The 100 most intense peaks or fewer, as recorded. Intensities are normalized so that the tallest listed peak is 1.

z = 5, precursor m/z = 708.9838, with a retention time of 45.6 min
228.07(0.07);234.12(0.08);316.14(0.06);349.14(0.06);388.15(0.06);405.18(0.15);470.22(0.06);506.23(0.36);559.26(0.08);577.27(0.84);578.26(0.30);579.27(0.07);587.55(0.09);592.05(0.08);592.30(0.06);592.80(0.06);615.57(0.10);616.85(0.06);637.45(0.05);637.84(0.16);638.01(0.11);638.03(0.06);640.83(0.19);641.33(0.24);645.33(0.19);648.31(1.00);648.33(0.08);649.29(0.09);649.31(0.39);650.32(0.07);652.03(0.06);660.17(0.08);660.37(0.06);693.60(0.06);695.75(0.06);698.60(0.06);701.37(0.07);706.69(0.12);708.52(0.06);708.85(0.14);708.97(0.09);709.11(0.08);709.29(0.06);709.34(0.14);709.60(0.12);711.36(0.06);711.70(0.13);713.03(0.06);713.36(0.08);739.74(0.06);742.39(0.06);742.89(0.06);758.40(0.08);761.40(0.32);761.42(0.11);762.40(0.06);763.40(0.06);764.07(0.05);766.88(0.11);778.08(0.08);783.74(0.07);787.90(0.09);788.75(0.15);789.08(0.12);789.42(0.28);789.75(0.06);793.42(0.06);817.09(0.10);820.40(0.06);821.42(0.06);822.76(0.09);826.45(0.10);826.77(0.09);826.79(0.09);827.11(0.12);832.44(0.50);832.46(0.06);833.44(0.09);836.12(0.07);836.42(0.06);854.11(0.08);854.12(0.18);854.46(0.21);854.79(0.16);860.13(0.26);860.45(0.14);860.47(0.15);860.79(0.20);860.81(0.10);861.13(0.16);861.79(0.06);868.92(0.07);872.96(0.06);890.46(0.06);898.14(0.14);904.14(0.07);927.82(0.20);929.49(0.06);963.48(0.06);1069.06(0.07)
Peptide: TKPHINIGTIGHVDHGKTTLTAAITMALAATGNSK
How sure: almost certain, 99%
Next best: nothing close
Calculated monoisotopic mass: 3539.8882 Da; Precursor mass error: -1.6 ppm; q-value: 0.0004; Measured neutral mass: 3539.883 Da; Order not shown by the fragments: T1-D14, G16-A23, G32-N33, S34-K35
Fragment ions: 234.12: y2, 388.15: y4-NH3, 405.18: y4, 506.23: y5, 559.26: y6-H2O or b5-H2O, 577.27: y6, 578.26: y6 isotope, 641.33: y20+++, 648.31: y7, 742.39: b14++, 761.40: y8, 789.08: b23+++, 826.77: b24+++, 832.44: y9, 927.82: b27+++, 963.48: y10

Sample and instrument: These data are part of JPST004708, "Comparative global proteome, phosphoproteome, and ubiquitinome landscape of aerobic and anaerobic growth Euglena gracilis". The sample under study is from Euglena gracilis. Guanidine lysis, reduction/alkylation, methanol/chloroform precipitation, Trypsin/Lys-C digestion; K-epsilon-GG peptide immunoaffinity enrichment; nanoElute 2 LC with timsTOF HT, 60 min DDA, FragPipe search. The sample: strain: NIES-48; material: cells; treatment: aerobic; medium: nitrogen-free modified Cramer-Myers medium pH 3.5; extract: K-epsilon-GG ubiquitin remnant peptide enrichment; method: timsTOF HT, 60 min gradient, DDA. Enzyme: trypsin. Expect fragment mass errors of up to 0.5 m/z.